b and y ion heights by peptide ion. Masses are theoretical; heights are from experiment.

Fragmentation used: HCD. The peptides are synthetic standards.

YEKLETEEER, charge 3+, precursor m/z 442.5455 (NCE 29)
433.204=100.0 (y3)
663.294=78.0 (y5)
905.421=72.0 (y7)
562.247=64.0 (y4)
304.162=59.0 (y2)
517.262=58.0 (y8 2+)
792.337=50.0 (y6)
175.119=43.0 (y1)
581.783=36.0 (y9 2+)
534.292=19.0 (b4)
293.113=14.0 (b2)
332.151=6.0 (y5 2+)
764.383=5.0 (b6)

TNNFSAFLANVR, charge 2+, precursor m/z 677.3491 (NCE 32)
877.489=100.0 (y8)
216.098=61.0 (b2)
719.420=50.0 (y6)
790.457=49.0 (y7)
572.352=31.0 (y5)
330.141=29.0 (b3)
459.267=29.0 (y4)
1024.557=29.0 (y9)
1138.600=24.0 (y10)
388.230=11.0 (y3)
175.119=9.0 (y1)
477.209=8.0 (b4)
274.187=5.0 (y2)
564.241=1.0 (b5)

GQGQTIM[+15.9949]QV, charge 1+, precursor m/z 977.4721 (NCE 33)
393.180=100.0 (y3)
186.087=50.0 (b2)
246.145=36.0 (y2)
472.215=21.0 (b5)
371.167=19.0 (b4)
243.109=17.0 (b3)
585.299=15.0 (b6)
506.264=13.0 (y4)
732.334=5.0 (b7)

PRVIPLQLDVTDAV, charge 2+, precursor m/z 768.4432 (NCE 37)
1032.620=100.0 (b9)
466.314=95.0 (b4)
804.509=55.0 (b7)
402.758=44.0 (b7 2+)
676.450=43.0 (b6)
516.814=28.0 (b9 2+)
189.123=21.0 (y2)
1347.763=17.0 (b12)
353.230=14.0 (b3)
254.161=13.0 (b2)
917.593=13.0 (b8)
118.086=10.0 (y1)
1131.688=9.0 (b10)
459.300=7.0 (b8 2+)
304.150=3.0 (y3)
563.366=3.0 (b5)
616.872=3.0 (b11 2+)
1232.736=3.0 (b11)
405.198=2.0 (y4)
566.348=2.0 (b10 2+)
674.385=2.0 (b12 2+)
1418.800=2.0 (b13)